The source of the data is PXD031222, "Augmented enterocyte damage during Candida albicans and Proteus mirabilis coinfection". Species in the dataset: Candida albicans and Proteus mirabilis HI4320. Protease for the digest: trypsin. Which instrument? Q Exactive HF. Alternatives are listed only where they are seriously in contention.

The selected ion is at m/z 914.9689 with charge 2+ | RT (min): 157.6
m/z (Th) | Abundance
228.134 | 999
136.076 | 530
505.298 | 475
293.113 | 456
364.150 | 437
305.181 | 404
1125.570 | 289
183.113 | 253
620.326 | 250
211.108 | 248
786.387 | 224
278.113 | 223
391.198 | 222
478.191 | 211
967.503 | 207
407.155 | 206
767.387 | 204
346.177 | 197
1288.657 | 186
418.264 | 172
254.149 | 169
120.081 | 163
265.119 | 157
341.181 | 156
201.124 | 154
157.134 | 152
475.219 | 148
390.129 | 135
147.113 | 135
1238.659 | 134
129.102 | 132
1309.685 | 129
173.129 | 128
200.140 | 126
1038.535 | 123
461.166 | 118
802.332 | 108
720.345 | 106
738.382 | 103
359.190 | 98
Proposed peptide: LNYEAISASLFDSIGTK (prob. 0.99)
Molecular formula: C82H129N19O28
Calculated mass: 1827.9254 Da
Cleavages seen: 13 of 16
Source protein: Phage protein (PMI3477, B4F2P4)
Position in protein: 56-72
Matched peaks:
  147.113 y1
  305.181 y3
  418.264 y4
  505.298 y5
  620.326 y6
  767.387 y7
  967.503 y9
  1038.535 y10
  1125.570 y11
  1238.659 y12
  1309.685 y13
  228.134 b2
  391.198 b3
  129.102 y1-H2O
  211.108 b2-NH3
  200.140 a2
  173.129 IS-CO internal
  183.113 IS-H2O internal
  201.124 IS internal
  265.119 YE-CO internal
  278.113 NY internal
  293.113 YE internal
  359.190 ISAS internal
  364.150 YEA internal
  407.155 NYE internal
  478.191 NYEA internal
  120.081 immonium F
  136.076 immonium Y